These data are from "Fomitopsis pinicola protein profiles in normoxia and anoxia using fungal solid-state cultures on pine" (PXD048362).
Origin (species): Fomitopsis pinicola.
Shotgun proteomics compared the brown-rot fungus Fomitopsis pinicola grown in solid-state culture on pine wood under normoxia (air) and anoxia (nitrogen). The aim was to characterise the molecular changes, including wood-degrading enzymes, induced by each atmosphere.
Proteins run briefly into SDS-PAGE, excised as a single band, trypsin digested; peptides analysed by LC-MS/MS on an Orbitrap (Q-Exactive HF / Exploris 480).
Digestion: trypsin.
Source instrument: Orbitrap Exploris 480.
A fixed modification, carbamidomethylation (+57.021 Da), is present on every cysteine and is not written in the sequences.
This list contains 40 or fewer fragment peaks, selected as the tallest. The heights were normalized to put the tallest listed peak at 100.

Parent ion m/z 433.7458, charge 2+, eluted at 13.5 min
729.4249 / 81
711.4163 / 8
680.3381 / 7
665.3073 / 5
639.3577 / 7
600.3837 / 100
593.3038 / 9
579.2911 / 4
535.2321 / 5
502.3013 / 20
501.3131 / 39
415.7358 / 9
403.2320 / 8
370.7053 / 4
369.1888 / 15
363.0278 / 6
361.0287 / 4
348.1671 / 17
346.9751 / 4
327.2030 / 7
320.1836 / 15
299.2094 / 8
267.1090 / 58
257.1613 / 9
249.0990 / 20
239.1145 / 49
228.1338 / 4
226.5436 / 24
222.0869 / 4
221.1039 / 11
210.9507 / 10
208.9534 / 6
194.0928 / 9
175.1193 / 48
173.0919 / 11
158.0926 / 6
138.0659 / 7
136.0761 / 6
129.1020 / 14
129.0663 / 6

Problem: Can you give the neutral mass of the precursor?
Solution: In daltons, 865.477, from (m/z − 1.00728) × 2.

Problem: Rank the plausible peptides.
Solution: HEVGGIVR [99%]

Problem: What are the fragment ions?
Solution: 600.3837 (y6+) | 729.4249 (y7+) | 267.1090 (b2+) | 239.1145 (a2+) | 175.1193 (y1+) | 501.3131 (y5+) | 249.0990 (b2-H2O+) | 348.1671 (b3-H2O+) | 257.1613 (y2-NH3+) | 593.3038 (b6+) | 711.4163 (y7-H2O+) | 327.2030 (int. VGGI) | 158.0926 (y1-NH3+) | 228.1338 (int. GGI)

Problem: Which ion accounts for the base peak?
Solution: It is y6+ at m/z 600.3837: the last 6 residues (VGGIVR), charge 1+.